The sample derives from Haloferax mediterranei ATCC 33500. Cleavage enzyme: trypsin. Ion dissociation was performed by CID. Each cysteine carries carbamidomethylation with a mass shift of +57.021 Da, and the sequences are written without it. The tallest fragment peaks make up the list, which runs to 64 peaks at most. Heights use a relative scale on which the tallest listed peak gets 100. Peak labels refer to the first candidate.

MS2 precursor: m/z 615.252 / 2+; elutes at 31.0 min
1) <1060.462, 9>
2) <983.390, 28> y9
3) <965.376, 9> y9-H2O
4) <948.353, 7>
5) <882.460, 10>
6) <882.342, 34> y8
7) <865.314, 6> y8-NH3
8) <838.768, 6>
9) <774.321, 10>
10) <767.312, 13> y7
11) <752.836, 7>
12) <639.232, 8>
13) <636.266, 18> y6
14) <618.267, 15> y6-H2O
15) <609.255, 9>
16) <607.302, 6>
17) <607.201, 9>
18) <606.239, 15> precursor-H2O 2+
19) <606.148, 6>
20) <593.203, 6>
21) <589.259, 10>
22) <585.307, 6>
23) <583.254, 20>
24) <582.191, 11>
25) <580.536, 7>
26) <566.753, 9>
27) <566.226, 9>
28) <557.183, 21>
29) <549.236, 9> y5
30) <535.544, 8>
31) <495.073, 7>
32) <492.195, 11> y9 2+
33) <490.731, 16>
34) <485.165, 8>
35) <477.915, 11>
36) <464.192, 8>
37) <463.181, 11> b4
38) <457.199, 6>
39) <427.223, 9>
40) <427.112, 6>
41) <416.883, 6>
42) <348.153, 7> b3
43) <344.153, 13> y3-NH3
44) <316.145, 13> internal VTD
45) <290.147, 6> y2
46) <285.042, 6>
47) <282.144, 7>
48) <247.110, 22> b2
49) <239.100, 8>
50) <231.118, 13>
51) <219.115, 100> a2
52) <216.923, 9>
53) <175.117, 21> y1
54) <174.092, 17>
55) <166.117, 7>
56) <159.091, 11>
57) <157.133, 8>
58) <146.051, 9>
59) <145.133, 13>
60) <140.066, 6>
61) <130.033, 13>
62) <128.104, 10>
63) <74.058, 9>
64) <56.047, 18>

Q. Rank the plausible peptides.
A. M[Oxidation]VTDMSGMADR 0.99

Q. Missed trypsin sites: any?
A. None were missed.

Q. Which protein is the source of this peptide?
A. NADH dehydrogenase, subunit M (Ubiquinone) (nuoM, I3R393), residues 372 to 382.

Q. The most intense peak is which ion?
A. For m/z 219.115, the assignment is a2: the first 2 residues (MV), charge 1+, minus CO.